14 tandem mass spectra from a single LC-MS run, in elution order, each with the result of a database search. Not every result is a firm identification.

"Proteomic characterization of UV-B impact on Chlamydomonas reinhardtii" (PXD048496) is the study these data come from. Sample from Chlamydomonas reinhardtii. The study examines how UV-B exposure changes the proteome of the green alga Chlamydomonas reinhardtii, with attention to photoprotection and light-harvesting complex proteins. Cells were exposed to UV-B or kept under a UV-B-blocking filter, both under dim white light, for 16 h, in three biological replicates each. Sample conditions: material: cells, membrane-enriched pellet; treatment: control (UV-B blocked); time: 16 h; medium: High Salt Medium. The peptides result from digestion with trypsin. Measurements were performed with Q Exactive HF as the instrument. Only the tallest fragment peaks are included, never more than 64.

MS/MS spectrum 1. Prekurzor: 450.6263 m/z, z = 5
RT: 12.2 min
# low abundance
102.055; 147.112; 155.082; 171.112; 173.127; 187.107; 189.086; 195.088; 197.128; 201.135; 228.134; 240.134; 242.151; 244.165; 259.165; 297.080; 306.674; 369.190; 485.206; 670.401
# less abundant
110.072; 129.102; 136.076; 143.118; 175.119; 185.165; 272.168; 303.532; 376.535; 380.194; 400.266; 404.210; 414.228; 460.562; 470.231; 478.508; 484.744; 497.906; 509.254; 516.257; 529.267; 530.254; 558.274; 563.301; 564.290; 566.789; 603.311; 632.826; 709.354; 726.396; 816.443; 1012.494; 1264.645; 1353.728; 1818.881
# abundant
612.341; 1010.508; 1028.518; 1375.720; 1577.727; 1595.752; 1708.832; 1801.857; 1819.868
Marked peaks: 175.119 is y1 +R, 816.443 is y6, 1028.518 is y8 +PD, 564.290 is y9^2 +V, 376.535 is y9^3, 1264.645 is y10 +H, 632.826 is y10^2, 460.562 is y11^3 +D, 1595.752 is y13 +SE, 1708.832 is y14 +L, 1010.508 is y8-18, 1577.727 is y13-18, 1818.881 is y15-18, 1819.868 is y15-17, 143.118 is int AV-28, 171.112 is int AV, 197.128 is int VP, 228.134 is int VQ, 242.151 is int QL, 369.190 is int PDR, 102.055 is immonium E, 110.072 is immonium H
Plausible peptides:
- GGQAVQLSEDHVPDREAERR (high, 90%)

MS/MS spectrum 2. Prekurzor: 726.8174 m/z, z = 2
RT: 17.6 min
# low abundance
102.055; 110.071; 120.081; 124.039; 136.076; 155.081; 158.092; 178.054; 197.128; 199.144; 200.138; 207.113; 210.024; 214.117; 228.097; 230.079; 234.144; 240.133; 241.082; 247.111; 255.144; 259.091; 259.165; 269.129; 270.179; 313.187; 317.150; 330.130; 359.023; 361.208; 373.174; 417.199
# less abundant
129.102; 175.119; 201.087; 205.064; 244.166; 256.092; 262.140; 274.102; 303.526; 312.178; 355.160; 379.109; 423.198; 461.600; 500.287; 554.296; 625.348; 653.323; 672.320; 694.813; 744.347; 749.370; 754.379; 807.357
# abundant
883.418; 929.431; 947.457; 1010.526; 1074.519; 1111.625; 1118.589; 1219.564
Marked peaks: 175.119 is y1 +R, 312.178 is y2 +H, 554.296 is y4 +LE, 625.348 is y5 +A, 754.379 is y6 +E, 883.418 is y7 +E, 241.082 is b2 +(pyro)-QE, 158.092 is y1-17, 102.055 is immonium E, 110.071 is immonium H
Plausible peptides:
- (pyro)-QEAEEEEALEHR (high, 90%)

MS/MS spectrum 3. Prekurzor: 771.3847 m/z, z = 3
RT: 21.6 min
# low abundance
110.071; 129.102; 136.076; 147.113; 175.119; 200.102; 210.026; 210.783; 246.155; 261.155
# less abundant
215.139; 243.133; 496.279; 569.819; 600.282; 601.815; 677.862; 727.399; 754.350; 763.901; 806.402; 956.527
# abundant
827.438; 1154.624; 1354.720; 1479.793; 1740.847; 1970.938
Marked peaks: 175.119 is y1 +R, 246.155 is y2 +A, 827.438 is y9, 1154.624 is y13, 1354.720 is y15 +AE, 677.862 is y15^2, 806.402 is y18^2 +DAA, 1740.847 is y19 +E, 1970.938 is y21 +TE, 243.133 is b2 +EL, 215.139 is a2, 200.102 is int AGA
Plausible peptides:
- ELVTEEDAAAEAGAKPEAAAAAAR (high, 90%)

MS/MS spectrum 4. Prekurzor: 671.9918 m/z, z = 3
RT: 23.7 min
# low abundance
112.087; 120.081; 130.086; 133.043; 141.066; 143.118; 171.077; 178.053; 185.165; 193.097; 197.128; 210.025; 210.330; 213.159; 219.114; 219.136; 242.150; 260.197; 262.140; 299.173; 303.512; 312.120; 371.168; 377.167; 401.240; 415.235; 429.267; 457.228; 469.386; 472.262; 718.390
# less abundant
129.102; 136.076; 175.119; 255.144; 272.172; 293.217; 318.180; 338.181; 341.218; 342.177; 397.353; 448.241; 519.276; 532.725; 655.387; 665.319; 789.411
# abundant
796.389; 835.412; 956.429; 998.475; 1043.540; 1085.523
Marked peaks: 262.140 is y2 +DK, 448.241 is y4 +SV, 519.276 is y5 +A, 835.412 is y8 +STQ, 998.475 is y9 +Y, 1085.523 is y10 +S, 129.102 is y1-18, 130.086 is y1-17, 299.173 is int ANL, 136.076 is immonium Y
Plausible peptides:
- VSTEVDANLSYSTQASVDK (high, 90%)

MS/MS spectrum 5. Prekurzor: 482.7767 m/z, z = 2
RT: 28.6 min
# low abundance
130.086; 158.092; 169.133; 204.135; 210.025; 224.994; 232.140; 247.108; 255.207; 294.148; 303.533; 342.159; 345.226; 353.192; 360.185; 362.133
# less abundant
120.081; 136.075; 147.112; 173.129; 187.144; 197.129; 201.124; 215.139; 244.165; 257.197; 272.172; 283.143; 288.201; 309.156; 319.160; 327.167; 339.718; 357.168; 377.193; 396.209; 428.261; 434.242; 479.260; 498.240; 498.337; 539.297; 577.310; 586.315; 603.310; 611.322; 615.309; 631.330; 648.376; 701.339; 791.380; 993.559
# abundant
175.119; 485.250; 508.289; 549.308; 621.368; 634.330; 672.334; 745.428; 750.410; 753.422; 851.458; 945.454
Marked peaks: 175.119 is y1 +R, 232.140 is y2 +G, 345.226 is y3 +L, 508.289 is y4 +Y, 621.368 is y5 +L, 750.410 is y6 +E, 851.458 is y7 +T, 215.139 is b2 +LT, 158.092 is y1-17, 197.129 is b2-18, 187.144 is a2, 136.075 is immonium Y
Plausible peptides:
- LTELYLGR (high, 90%)
- LTEIYIGR (very low, 5%)
The I/L forms fit the peaks equally well.

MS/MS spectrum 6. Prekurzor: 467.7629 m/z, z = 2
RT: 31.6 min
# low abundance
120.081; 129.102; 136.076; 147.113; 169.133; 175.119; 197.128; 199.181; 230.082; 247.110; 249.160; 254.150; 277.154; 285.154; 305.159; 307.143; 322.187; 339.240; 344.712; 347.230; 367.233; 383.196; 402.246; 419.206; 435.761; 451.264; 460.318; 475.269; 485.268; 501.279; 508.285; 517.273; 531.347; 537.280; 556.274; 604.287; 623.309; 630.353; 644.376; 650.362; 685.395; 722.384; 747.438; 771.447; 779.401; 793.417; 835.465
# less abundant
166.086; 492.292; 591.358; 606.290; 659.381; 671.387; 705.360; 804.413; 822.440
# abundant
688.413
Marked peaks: 175.119 is y1 +R, 322.187 is y2 +F, 492.292 is y4 +GL, 591.358 is y5 +V, 688.413 is y6 +P, 344.712 is y6^2, 247.110 is b2 +VM(ox), 305.159 is y2-17, 475.269 is y4-17, 671.387 is y6-17, 771.447 is y7-64, 435.761 is p-64^2, 169.133 is int PV-28, 197.128 is int PV, 254.150 is int PVG, 367.233 is int PVGL, 120.081 is immonium F
Plausible peptides:
- VM(ox)PVGLFR (very high, 99%)

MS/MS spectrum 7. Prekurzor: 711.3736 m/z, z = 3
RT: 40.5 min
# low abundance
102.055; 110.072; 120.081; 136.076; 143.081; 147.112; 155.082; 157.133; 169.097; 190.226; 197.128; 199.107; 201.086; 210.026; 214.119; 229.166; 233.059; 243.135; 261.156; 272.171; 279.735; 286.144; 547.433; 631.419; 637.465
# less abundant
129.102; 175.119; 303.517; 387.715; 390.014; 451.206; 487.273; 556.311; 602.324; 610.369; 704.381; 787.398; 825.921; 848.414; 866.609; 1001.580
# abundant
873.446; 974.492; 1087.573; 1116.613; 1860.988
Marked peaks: 175.119 is y1 +R, 602.324 is y6, 873.446 is y9 +AEA, 974.492 is y10 +T, 1087.573 is y11 +I, 1860.988 is y20, 143.081 is b2 +AA, 201.086 is int AE, 214.119 is int AAA, 102.055 is immonium E, 110.072 is immonium H
Plausible peptides:
- AAEPLAGGGAHLITAEAAAGVER (high, 90%)

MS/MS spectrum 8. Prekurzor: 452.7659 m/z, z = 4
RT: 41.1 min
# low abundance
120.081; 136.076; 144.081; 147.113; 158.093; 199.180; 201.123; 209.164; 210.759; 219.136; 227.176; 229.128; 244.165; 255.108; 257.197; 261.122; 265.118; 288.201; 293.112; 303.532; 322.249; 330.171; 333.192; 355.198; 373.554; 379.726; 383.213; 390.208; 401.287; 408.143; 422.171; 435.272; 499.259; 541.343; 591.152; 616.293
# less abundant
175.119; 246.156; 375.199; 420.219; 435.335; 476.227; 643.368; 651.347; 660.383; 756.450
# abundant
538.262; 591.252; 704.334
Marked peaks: 147.113 is y1 +K, 244.165 is y2 +P, 616.293 is y5 +DQE, 435.272 is b4, 643.368 is b6 +AH, 756.450 is b7 +I, 355.198 is y3-18
Plausible peptides:
- VVHVAHILLPLDQEPK (high, 90%)
Probably co-isolated: DRGFDLIYEAR, 3+, precursor 452.23. Ions: 175.119 is y1, 246.156 is y2, 375.199 is y3, 476.227 is b4, 538.262 is y4, 591.252 is b5, 651.347 is y5, 704.334 is b6

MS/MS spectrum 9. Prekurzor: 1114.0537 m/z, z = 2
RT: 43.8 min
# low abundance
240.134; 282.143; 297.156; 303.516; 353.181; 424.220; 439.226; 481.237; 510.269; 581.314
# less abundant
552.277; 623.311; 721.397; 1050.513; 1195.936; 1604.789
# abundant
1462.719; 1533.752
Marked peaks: 721.397 is y6, 1050.513 is y9 +DVD, 1462.719 is y13, 1533.752 is y14 +A, 1604.789 is y15 +A, 282.143 is b3 +(ac)-AAP, 353.181 is b4 +A, 424.220 is b5 +A, 481.237 is b6 +G, 552.277 is b7 +A, 623.311 is b8 +A, 240.134 is int APA, 297.156 is int PAAG, 439.226 is int PAAGAA
Plausible peptides:
- (ac)-AAPAAGAAAAPVTDDVDAEAFKR (high, 90%)

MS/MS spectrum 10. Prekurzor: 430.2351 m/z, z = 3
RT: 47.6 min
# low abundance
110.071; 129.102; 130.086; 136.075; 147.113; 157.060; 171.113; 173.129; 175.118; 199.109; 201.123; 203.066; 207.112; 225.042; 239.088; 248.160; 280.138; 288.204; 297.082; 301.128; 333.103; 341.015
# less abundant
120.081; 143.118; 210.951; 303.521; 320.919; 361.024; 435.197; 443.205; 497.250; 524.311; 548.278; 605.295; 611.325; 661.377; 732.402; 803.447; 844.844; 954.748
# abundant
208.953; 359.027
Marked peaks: 147.113 is y1 +K, 248.160 is y2 +T, 524.311 is y4 +YL, 661.377 is y5 +H, 732.402 is y6 +A, 803.447 is y7 +A, 171.113 is b2 +GL, 129.102 is y1-18, 130.086 is y1-17, 143.118 is a2, 110.071 is immonium H, 136.075 is immonium Y
Plausible peptides:
- GLSDLAAHYLTK (very high, 99%)

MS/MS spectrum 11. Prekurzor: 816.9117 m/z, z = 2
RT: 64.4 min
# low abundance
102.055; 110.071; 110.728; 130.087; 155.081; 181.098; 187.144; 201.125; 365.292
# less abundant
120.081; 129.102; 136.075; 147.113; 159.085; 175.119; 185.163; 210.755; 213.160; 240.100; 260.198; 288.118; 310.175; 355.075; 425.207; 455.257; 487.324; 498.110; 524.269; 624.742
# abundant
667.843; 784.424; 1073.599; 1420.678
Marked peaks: 147.113 is y1 +K, 310.175 is y2 +Y, 425.207 is y3 +D, 524.269 is y4 +V, 784.424 is y6 +FI, 1420.678 is y12, 213.160 is b2 +LV, 129.102 is y1-18, 130.087 is y1-17, 185.163 is a2, 288.118 is int SAE, 102.055 is immonium E, 120.081 is immonium F, 136.075 is immonium Y
Plausible peptides:
- LVSAEGYEFIVDYK (high, 90%)

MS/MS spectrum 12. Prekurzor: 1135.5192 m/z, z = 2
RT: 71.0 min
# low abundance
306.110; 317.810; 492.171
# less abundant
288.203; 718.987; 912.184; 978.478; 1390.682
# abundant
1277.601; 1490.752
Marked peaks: 288.203 is y2 +LR, 978.478 is y8, 1277.601 is y11 +PSD, 1390.682 is y12 +L, 306.110 is b3 +SM(ox)A, 492.171 is b5 +AD
Plausible peptides:
- SM(ox)AADVM(ox)AALPSDEEVFADLR (high, 90%)

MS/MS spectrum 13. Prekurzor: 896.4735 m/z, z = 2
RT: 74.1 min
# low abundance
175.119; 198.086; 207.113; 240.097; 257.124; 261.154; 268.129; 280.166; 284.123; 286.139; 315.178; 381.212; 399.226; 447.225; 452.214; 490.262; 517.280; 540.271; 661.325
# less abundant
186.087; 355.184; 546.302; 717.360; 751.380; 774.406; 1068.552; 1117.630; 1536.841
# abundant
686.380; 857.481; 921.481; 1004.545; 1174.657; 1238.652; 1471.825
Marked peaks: 175.119 is y1 +R, 751.380 is y7, 921.481 is y9 +GL, 1068.552 is y10 +F, 1238.652 is y12 +GL, 186.087 is b2 +NA, 257.124 is b3 +A, 857.481 is y9-64, 1004.545 is y10-64, 1117.630 is y11-64, 1174.657 is y12-64, 1471.825 is y15-64, 240.097 is b3-17
Plausible peptides:
- NAAPSIGLFGLGTM(ox)SIAR (high, 90%)

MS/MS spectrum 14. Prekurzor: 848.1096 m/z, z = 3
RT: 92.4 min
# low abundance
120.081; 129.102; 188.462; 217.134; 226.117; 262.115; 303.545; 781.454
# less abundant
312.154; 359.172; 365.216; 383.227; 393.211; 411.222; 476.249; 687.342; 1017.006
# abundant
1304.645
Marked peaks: 476.249 is y5, 1304.645 is y13, 1017.006 is y19^2, 312.154 is b3 +(pyro)-QVT, 411.222 is b4 +V, 129.102 is y1-18, 393.211 is b4-18, 383.227 is a4, 262.115 is int FN, 359.172 is int PFN, 120.081 is immonium F
Plausible peptides:
- (pyro)-QVTVVPFNLEKPAEFEAAIGSANK (low, 60%)
- something unlisted (low, 40%)